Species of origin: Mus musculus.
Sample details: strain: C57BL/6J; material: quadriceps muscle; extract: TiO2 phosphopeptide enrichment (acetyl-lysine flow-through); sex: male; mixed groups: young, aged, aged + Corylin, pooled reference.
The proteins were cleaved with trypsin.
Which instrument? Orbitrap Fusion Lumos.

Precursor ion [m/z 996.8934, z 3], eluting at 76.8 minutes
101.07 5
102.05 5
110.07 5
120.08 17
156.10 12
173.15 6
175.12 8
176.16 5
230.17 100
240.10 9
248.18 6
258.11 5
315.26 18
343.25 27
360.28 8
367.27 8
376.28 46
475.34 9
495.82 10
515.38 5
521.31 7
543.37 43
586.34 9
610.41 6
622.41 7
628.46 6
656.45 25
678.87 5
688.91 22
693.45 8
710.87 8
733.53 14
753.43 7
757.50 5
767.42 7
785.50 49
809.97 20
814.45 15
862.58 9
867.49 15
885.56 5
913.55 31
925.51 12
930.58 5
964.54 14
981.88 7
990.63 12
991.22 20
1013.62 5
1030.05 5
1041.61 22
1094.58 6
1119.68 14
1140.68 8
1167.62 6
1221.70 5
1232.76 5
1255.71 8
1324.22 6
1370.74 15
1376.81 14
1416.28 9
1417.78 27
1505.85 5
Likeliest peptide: (+229.16)-IK(+72.02)LEQQVDDLEGSLEQEK(+229.16)K(+229.16)
Conf.: 75%
Other candidates: none of these (25%)
Peak assignments: 101.07 = immonium Q | 102.05 = immonium E | 230.17 = cleaved tag | 240.10 = int EQ-H2O | 258.11 = int EQ | 315.26 = a1 | 343.25 = b1 | 367.27 = y2²⁺ | 376.28 = y1 | 495.82 = y4²⁺ | 515.38 = a2 | 521.31 = b6²⁺ | 543.37 = b2 | 628.46 = a3 | 656.45 = b3 | 688.91 = y8²⁺ | 733.53 = y2 | 753.43 = y9²⁺ | 757.50 = a4 | 785.50 = b4 | 809.97 = y10²⁺ | 862.58 = y3 | 867.49 = y11²⁺ | 885.56 = a5 | 913.55 = b5 | 990.63 = y4 | 991.22 = precursor-NH3³⁺ | 1013.62 = a6 | 1030.05 = y14-NH3²⁺ | 1041.61 = b6 | 1119.68 = y5 | 1140.68 = b7 | 1232.76 = y6 | 1255.71 = b8 | 1370.74 = b9 | 1376.81 = y8 | 1505.85 = y9